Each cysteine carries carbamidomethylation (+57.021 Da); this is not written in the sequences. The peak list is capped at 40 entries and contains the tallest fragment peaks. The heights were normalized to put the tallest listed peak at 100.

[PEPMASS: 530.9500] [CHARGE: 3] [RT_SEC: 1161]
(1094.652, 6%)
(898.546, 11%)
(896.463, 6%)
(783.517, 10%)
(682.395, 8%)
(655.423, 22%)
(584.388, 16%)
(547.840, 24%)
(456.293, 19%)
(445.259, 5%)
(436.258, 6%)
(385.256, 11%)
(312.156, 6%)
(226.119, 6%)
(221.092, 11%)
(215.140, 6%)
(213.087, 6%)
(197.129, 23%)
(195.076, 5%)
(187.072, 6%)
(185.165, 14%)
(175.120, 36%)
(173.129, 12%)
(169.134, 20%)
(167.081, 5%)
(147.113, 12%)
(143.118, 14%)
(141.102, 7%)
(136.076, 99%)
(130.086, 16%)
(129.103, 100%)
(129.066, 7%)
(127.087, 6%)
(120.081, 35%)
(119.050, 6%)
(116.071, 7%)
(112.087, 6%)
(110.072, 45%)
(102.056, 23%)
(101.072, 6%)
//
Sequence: YGEM[Oxidation]PVDKAKAPLR [99%]
PTMs: oxidation on M4 | Chemical formula: C70H115N19O21S | Calculated monoisotopic mass: 1589.8236 Da | Species: Homo sapiens | Observed mass: 1589.828 Da
Labelled peaks:
* 175.12 = y1
* 385.26 = y3
* 456.29 = y4
* 584.39 = y5
* 655.42 = y6
* 783.52 = y7
* 898.55 = y8
* 547.84 = y10++
* 221.09 = b2
* 312.16 = PVD internal
* 102.06 = imm. E
* 112.09 = imm. R-NH3
* 136.08 = imm. Y

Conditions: The sample comes from Homo sapiens. Sample conditions: material: peripheral blood mononuclear cells; treatment: untreated control; extract: cytoplasmic proteins; method: LC-MS/MS, Q Exactive. Protein digestion was performed with trypsin. Fragmentation by HCD.